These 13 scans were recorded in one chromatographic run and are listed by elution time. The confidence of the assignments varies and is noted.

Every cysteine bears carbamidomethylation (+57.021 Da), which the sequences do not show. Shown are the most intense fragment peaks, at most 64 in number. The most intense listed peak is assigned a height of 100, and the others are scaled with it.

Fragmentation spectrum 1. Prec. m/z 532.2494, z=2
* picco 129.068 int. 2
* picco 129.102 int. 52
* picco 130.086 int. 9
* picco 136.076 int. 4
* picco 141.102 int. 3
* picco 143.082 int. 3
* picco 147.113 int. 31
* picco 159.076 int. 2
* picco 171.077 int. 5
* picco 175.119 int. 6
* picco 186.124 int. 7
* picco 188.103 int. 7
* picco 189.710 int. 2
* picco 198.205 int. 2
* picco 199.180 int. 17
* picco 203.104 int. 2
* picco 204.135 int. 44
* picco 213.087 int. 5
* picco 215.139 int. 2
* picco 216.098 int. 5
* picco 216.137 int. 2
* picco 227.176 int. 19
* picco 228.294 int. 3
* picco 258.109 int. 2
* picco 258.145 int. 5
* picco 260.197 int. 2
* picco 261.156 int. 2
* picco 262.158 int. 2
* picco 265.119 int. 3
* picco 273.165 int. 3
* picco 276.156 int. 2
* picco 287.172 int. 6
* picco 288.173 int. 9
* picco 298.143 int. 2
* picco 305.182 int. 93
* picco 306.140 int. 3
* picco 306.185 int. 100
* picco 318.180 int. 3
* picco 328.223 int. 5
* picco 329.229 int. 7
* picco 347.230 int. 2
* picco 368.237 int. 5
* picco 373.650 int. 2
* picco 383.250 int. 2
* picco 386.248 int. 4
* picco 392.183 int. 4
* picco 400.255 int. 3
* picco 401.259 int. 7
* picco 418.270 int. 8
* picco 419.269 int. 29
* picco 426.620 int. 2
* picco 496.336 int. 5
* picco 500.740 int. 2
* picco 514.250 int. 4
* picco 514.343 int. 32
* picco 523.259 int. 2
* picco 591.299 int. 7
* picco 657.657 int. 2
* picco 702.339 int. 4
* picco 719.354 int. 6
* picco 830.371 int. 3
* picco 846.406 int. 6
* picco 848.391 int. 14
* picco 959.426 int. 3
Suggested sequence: NTEQEDSLK - probable
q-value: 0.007; Protein match: guanylate kinase (693084, Q2F688)
Annotation: 129.102 (y1-H2O) | 147.113 (y1) | 130.086 (y1-NH3) | 591.299 (y5) | 188.103 (a2) | 719.354 (y6) | 216.098 (b2) | 260.197 (y2) | 347.230 (y3)

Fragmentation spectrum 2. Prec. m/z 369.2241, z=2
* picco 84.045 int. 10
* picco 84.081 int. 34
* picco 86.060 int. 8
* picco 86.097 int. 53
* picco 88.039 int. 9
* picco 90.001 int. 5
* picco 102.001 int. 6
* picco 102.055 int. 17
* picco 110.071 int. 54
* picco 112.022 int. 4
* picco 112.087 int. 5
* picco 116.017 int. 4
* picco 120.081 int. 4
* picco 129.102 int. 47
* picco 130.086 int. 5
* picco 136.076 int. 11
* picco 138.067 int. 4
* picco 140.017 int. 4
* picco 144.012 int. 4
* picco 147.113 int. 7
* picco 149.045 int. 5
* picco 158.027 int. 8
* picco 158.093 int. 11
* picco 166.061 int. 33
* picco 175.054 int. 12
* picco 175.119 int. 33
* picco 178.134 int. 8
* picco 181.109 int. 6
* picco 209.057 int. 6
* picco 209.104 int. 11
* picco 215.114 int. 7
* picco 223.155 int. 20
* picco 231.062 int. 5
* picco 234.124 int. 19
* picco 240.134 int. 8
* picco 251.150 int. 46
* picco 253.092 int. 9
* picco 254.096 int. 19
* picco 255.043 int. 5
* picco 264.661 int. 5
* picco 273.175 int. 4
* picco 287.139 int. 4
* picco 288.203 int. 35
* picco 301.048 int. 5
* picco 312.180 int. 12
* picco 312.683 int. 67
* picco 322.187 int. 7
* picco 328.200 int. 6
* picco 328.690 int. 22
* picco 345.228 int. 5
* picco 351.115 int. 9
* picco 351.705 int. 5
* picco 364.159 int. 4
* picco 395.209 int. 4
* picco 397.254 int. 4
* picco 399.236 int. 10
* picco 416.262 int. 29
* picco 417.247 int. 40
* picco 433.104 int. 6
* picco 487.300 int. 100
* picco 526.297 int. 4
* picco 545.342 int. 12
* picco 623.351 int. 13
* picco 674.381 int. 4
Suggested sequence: LHAALGR - probable
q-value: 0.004; Protein match: Ecdysteroid 22-phosphate (eck, Q0PCR8)
Annotation: 487.300 (y5) | 312.683 (y6++) | 110.071 (imm. H) | 86.097 (imm. L/I) | 251.150 (b2) | 175.119 (y1) | 416.262 (y4) | 223.155 (a2) | 158.093 (y1-NH3) | 209.104 (int(HA)) | 399.236 (y4-NH3) | 322.187 (b3) | 215.114 (y2-NH3) | 181.109 (int(HA-CO)) | 328.200 (y3-NH3) | 112.087 (imm. R-NH3) | 345.228 (y3)

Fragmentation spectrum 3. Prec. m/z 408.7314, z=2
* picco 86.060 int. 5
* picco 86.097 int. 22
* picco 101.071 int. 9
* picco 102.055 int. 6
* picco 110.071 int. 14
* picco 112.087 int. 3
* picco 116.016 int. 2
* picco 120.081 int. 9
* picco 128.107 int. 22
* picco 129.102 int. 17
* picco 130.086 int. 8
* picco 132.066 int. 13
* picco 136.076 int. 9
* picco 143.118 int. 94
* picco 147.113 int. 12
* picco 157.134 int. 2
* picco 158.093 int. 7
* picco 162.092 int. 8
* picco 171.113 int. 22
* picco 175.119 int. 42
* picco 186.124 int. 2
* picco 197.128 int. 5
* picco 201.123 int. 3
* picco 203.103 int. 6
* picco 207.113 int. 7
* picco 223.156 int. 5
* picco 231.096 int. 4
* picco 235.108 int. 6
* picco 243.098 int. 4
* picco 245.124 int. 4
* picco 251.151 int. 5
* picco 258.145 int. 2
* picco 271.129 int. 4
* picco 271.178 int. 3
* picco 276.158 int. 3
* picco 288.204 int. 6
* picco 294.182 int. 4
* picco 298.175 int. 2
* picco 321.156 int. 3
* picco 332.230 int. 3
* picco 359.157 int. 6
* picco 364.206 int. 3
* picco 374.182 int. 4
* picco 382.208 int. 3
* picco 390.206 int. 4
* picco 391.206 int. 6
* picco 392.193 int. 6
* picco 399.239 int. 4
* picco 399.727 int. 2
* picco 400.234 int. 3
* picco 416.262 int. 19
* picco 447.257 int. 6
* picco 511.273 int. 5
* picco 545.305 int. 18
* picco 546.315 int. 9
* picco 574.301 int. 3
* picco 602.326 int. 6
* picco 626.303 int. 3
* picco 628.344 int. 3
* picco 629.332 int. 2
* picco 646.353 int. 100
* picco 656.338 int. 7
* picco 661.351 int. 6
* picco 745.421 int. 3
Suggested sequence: AVTEQLR - confident
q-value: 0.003; Protein match: G protein gamma domain-containing protein (A0A8R1WEP0)
Annotation: 646.353 (y5) | 143.118 (a2) | 175.119 (y1) | 171.113 (b2) | 86.097 (imm. L/I) | 416.262 (y3) | 545.305 (y4) | 101.071 (imm. Q) | 158.093 (y1-NH3) | 288.204 (y2) | 203.103 (int(TE-CO)) | 102.055 (imm. E) | 359.157 (int(TEQ)) | 231.096 (int(TE)) | 399.239 (y3-NH3) | 364.206 (y6-H2O++) | 745.421 (y6) | 628.344 (y5-H2O) | 201.123 (int(VT)) | 271.178 (y2-NH3) | 112.087 (imm. R-NH3) | 629.332 (y5-NH3) | 399.727 (prec-H2O++)

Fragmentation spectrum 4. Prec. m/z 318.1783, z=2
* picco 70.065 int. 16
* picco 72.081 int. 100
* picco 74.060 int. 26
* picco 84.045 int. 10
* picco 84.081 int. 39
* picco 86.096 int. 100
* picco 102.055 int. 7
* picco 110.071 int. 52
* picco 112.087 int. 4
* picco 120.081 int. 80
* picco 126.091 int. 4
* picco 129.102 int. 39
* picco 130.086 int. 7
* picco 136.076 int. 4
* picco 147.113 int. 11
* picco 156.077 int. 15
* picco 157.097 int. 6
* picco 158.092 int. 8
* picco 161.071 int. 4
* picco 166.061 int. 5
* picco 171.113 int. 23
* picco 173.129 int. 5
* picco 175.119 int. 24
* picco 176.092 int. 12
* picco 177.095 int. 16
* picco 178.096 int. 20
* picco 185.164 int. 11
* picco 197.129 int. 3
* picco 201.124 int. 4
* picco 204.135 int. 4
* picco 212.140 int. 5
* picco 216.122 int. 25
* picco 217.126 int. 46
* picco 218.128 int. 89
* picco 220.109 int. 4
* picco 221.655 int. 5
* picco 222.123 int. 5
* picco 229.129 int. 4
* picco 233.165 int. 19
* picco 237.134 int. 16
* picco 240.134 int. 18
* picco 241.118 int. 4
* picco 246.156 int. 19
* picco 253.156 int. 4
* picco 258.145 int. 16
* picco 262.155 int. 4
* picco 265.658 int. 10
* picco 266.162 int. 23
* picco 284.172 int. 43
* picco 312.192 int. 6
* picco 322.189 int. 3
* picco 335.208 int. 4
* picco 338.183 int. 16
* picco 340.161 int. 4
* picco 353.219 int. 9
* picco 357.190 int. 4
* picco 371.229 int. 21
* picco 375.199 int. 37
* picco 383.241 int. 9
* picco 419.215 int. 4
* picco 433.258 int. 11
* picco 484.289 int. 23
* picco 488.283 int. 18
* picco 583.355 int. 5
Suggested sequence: no peptide assigned

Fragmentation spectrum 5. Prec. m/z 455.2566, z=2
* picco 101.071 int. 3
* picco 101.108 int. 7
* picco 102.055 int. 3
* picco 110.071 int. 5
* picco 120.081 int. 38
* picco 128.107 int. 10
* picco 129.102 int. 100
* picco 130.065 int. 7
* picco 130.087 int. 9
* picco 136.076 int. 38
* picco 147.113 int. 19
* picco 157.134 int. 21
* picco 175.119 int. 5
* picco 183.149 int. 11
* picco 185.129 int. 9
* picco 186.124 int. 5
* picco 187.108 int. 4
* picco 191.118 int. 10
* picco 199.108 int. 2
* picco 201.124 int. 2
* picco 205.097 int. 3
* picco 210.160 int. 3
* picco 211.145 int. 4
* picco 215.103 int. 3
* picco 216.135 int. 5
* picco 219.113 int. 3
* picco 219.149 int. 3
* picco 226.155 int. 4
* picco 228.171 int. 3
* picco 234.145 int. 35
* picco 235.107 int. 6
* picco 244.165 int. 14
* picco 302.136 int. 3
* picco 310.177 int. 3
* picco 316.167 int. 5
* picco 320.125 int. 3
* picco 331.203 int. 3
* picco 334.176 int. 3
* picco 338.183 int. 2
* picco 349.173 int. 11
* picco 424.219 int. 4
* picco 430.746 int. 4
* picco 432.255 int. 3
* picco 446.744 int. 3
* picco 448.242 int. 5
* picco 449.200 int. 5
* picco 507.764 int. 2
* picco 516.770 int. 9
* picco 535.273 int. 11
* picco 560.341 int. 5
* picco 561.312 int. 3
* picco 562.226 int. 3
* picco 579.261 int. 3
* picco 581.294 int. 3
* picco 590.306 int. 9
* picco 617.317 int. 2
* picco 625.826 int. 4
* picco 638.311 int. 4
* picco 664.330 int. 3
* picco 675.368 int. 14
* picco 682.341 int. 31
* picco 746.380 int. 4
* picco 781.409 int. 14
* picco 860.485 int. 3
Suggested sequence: KSIYSSPK - probable
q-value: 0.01; Protein match: DNA 5'-3' helicase (100126867, A0A8R2M2S1)
Annotation: 129.102 (y1-H2O) | 136.076 (imm. Y) | 147.113 (y1) | 244.165 (y2) | 781.409 (y7) | 130.087 (y1-NH3) | 101.108 (a1) | 216.135 (b2) | 746.380 (b7-NH3) | 226.155 (y2-H2O) | 581.294 (y5) | 446.744 (prec-NH3++) | 199.108 (b2-NH3)

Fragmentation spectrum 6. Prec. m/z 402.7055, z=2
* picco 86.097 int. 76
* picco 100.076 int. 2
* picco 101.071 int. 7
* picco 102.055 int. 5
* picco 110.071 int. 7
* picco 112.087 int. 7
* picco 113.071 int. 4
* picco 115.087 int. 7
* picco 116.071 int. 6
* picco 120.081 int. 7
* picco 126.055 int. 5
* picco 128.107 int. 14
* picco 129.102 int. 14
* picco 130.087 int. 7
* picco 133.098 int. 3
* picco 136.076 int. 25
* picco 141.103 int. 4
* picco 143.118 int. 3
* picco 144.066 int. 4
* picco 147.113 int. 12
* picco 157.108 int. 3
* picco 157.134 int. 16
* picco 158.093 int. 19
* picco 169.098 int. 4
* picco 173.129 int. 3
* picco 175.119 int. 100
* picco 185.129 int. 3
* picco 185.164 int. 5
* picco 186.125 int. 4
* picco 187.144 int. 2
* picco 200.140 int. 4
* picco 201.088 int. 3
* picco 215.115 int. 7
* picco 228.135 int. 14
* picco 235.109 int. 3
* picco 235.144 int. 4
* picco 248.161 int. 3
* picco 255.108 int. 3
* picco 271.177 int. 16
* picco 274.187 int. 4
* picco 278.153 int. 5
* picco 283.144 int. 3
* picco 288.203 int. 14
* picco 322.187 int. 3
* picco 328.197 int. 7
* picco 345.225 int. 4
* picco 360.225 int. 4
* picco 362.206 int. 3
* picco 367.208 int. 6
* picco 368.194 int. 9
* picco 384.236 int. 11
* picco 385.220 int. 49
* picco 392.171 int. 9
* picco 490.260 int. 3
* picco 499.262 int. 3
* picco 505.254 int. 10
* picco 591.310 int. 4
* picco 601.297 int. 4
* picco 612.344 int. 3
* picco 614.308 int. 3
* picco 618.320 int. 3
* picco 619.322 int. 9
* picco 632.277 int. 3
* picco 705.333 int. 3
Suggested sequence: VNMDAVR - possible
Annotation: 175.119 (y1) | 158.093 (y1-NH3) | 328.197 (y3-NH3) | 112.087 (imm. R-NH3) | 274.187 (y2) | 345.225 (y3) | 186.125 (a2) | 705.333 (y6) | 157.108 (y1-H2O)

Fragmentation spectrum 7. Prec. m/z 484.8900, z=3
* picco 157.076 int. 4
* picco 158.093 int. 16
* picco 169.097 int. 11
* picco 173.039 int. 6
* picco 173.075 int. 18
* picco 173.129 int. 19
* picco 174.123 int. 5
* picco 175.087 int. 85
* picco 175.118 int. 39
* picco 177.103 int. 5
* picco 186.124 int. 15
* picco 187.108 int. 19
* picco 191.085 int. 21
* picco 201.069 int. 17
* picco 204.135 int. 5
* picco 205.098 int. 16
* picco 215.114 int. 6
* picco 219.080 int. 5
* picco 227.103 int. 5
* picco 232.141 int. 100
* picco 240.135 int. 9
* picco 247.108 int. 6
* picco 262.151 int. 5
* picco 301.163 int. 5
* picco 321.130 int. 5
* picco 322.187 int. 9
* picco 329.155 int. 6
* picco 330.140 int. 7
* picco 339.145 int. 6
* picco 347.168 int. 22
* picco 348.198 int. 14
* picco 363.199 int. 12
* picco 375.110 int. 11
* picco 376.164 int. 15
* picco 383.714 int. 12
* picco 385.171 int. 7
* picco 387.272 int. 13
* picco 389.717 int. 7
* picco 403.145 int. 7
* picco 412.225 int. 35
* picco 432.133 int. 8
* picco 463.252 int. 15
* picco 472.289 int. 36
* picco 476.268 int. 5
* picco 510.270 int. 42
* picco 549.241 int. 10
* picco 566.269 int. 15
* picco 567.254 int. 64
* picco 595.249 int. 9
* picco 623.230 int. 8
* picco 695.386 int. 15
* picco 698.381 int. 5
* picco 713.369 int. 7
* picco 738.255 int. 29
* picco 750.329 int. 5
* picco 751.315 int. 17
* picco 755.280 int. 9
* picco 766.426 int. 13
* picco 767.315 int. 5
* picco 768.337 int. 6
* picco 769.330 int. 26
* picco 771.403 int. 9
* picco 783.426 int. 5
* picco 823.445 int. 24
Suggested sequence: DVEHNCPEPSIR - likely
Annotation: 567.254 (a5) | 175.118 (y1) | 472.289 (y4) | 738.255 (b6-NH3) | 187.108 (a2) | 158.093 (y1-NH3) | 755.280 (b6) | 595.249 (b5) | 698.381 (y6) | 301.163 (y5++)

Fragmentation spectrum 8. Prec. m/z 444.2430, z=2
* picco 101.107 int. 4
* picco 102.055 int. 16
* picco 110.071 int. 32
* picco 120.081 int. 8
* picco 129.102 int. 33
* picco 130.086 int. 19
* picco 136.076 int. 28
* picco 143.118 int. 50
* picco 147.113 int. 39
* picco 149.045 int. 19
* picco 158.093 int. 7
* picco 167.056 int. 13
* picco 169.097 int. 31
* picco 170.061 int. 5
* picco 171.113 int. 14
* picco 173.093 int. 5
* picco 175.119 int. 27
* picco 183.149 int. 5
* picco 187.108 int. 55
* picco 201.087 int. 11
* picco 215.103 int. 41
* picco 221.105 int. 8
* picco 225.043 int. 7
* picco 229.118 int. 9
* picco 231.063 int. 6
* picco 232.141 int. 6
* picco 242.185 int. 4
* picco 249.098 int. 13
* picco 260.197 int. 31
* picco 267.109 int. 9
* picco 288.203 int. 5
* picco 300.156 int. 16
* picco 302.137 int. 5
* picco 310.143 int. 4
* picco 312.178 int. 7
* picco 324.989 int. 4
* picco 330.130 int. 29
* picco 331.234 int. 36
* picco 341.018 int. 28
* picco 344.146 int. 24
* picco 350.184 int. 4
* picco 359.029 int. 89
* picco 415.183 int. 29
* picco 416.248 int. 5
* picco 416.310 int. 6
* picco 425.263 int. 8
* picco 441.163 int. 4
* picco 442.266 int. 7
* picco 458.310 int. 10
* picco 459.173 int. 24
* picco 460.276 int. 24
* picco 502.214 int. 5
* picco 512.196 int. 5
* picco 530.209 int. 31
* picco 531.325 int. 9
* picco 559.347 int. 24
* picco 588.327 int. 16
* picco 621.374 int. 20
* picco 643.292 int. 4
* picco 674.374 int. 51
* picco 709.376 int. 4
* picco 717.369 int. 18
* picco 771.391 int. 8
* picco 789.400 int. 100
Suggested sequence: GLEYLHR - likely
Annotation: 143.118 (a2) | 110.071 (imm. H) | 136.076 (imm. Y) | 175.119 (y1) | 717.369 (y5) | 300.156 (b3) | 588.327 (y4) | 102.055 (imm. E) | 171.113 (b2) | 425.263 (y3) | 312.178 (y2) | 158.093 (y1-NH3) | 350.184 (y5-H2O++)

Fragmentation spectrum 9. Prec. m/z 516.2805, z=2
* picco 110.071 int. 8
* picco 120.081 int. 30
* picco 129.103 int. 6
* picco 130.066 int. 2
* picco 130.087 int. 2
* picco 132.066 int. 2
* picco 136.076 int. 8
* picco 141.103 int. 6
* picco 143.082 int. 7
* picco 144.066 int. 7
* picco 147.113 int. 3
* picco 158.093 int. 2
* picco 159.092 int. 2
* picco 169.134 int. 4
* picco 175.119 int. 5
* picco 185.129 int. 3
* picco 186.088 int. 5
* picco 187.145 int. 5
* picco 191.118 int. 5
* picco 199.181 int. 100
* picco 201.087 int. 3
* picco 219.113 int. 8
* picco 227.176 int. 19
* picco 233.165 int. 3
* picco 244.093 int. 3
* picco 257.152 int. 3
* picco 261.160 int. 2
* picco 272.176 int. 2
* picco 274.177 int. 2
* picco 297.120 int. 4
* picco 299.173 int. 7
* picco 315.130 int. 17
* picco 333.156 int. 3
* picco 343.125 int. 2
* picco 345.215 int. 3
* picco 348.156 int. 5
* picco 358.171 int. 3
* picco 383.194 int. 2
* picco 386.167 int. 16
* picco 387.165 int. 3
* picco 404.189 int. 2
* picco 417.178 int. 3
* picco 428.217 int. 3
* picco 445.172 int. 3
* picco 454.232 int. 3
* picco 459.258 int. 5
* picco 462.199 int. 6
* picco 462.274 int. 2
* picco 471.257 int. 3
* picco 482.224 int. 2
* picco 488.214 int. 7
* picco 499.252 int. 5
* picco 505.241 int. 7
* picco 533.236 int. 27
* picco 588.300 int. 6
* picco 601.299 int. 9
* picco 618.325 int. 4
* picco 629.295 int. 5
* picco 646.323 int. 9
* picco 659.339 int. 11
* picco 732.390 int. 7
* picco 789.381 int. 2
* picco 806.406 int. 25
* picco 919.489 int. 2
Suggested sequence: LWTEVIDR - unlikely
Annotation: 732.390 (y6) | 175.119 (y1) | 159.092 (imm. W) | 272.176 (a2) | 158.093 (y1-NH3)

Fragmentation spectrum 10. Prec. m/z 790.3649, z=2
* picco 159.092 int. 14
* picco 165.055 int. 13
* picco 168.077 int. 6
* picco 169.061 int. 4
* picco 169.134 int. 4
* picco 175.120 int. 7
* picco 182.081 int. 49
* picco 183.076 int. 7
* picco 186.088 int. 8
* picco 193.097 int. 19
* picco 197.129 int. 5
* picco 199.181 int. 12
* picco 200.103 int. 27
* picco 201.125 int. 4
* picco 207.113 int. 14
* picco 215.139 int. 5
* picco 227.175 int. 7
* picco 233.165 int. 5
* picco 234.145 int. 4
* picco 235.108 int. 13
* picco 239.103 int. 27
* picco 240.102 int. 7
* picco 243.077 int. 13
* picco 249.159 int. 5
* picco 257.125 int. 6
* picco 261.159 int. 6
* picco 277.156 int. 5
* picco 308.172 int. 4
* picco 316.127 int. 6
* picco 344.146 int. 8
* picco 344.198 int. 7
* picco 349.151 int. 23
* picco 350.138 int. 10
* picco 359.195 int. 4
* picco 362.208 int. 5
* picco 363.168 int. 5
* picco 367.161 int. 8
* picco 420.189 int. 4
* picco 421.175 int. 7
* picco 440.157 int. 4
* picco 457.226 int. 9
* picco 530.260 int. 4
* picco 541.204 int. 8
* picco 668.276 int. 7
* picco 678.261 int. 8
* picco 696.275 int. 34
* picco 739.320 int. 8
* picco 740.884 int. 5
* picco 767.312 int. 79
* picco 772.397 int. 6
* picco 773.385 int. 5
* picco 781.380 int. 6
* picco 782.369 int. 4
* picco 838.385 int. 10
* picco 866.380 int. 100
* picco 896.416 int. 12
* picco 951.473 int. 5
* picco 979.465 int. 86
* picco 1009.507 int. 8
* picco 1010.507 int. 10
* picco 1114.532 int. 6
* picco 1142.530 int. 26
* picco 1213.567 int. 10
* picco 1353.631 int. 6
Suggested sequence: unassigned

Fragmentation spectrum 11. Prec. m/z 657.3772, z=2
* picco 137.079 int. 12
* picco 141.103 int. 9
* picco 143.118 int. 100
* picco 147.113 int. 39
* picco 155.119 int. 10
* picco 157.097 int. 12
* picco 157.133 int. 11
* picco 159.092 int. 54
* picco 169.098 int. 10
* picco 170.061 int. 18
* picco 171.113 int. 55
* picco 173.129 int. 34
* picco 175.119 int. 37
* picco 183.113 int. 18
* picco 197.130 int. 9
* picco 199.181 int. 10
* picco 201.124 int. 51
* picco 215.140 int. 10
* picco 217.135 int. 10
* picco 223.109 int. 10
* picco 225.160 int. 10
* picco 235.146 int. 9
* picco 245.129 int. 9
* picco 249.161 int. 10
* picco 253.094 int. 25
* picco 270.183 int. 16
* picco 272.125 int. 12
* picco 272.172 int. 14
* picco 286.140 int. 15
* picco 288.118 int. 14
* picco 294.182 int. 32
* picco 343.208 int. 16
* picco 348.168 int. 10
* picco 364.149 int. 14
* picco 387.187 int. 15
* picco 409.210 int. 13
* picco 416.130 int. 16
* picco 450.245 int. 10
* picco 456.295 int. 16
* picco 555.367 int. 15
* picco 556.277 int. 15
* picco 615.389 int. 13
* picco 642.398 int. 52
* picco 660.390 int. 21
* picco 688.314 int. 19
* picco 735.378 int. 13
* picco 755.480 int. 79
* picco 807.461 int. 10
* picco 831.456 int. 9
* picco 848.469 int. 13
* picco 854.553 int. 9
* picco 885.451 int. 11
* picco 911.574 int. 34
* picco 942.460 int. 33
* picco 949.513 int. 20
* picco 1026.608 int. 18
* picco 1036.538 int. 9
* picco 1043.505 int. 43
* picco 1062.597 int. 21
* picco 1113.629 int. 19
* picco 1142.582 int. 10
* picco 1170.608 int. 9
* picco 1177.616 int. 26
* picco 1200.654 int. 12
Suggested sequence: LSSDGVLSVIAPR - confident
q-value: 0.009; Protein match: Heat shock protein hsp 19.9 (Hsp19.9, Q5R1P7)
Annotation: 755.480 (y7) | 642.398 (y6) | 201.124 (b2) | 175.119 (y1) | 173.129 (a2) | 911.574 (y9) | 1113.629 (y11) | 1026.608 (y10) | 183.113 (b2-H2O) | 456.295 (y4) | 270.183 (int(GVL)) | 343.208 (y3) | 555.367 (y5) | 272.172 (y2) | 1200.654 (y12) | 272.125 (int(DGV)) | 854.553 (y8)

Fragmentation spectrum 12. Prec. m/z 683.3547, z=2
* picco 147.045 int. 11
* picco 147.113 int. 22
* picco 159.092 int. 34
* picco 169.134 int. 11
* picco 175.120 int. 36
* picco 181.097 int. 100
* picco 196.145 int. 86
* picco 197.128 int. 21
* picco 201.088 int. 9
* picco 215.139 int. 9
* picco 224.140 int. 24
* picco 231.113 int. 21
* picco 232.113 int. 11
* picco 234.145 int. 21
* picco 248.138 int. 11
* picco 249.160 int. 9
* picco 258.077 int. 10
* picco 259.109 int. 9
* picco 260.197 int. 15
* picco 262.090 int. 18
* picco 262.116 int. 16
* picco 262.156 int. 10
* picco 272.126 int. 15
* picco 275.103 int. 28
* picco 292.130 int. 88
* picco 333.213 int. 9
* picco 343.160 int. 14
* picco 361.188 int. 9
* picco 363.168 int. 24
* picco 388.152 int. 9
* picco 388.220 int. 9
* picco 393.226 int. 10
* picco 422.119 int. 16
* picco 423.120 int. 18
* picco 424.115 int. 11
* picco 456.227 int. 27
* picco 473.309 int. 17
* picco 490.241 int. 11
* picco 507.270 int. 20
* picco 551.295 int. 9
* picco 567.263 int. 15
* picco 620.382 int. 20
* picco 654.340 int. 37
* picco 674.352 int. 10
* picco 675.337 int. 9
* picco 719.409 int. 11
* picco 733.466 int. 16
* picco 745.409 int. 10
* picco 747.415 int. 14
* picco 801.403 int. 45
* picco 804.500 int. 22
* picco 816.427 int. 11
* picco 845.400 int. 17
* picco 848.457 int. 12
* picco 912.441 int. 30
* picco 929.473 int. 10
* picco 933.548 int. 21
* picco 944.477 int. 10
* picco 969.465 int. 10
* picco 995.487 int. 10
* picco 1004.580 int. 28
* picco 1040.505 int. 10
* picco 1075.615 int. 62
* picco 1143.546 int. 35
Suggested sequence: QFELELSWVSK - possible
Annotation: 159.092 (imm. W) | 147.113 (y1) | 234.145 (y2) | 848.457 (y7) | 248.138 (a2) | 719.409 (y6) | 674.352 (prec-H2O++) | 333.213 (y3) | 388.152 (b3-NH3) | 259.109 (b2-NH3)

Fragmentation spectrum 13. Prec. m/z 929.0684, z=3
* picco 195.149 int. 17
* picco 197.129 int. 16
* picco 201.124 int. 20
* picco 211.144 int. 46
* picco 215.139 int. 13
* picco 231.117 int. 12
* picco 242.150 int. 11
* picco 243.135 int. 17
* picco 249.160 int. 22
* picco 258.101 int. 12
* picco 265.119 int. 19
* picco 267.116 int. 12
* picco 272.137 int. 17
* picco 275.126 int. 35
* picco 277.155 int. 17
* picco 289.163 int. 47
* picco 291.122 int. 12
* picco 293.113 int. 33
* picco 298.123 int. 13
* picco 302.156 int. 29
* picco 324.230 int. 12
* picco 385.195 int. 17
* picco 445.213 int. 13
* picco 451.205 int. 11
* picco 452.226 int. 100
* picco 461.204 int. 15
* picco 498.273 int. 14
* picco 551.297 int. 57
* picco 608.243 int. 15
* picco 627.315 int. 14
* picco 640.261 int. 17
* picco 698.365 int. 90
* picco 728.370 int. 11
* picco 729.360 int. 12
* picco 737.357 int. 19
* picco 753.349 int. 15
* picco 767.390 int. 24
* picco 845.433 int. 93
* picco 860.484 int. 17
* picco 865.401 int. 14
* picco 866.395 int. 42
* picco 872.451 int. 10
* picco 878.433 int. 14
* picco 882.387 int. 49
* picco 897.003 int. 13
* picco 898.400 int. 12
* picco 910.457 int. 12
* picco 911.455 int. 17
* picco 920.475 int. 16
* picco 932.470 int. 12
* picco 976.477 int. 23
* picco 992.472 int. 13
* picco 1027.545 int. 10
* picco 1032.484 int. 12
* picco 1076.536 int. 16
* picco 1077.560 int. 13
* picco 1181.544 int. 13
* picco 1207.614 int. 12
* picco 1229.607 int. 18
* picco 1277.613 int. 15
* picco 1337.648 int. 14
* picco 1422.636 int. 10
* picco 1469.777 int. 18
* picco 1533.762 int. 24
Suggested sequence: no peptide assigned

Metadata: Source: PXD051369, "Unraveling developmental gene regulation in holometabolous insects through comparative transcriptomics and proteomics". Sample origin: Bombyx mori. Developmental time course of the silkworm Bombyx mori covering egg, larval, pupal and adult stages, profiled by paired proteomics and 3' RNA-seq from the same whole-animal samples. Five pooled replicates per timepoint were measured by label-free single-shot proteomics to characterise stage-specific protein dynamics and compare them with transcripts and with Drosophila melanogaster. Recorded for this sample: material: whole animal; time: egg, freshly laid (white); stage: egg. The digesting enzyme was trypsin. Fragmentation was carried out by HCD, with Orbitrap Exploris 480 as the instrument.